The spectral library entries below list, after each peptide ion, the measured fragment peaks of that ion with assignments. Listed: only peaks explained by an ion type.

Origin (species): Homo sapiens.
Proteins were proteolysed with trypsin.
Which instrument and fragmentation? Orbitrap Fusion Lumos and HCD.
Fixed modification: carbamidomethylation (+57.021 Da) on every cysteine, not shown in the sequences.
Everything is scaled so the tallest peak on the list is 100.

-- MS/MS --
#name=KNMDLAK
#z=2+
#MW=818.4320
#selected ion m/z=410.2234
#Peak m/z, Abund, Annotation
129.102, 48, y1-H2O
130.085, 14, y1-NH3
147.112, 36, y1
200.139, 12, y2-H2O
201.123, 8, y2-NH3
218.150, 100, y2
360.161, 5, int. MDL
374.188, 6, b3
446.262, 36, y4
577.304, 32, y5
602.298, 8, b5
Confidence in the match: strong, 95%

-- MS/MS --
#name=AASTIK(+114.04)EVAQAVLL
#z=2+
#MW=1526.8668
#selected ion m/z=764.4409
#Peak m/z, Abund, Annotation
143.081, 17, b2
200.102, 28, int. AQ
213.158, 15, int. VL
245.186, 100, y2
271.139, 17, int. AQA
313.152, 46, b4-H2O
426.232, 31, b5-H2O
444.244, 28, b5
493.264, 18, b9^2
557.302, 20, b10^2
583.817, 22, b11-H2O^2
592.818, 31, b11^2
815.432, 26, b7
914.498, 31, b8
985.534, 46, b9
1113.591, 20, b10
1184.625, 80, b11
1283.690, 46, b12
Confidence in the match: very strong, 99%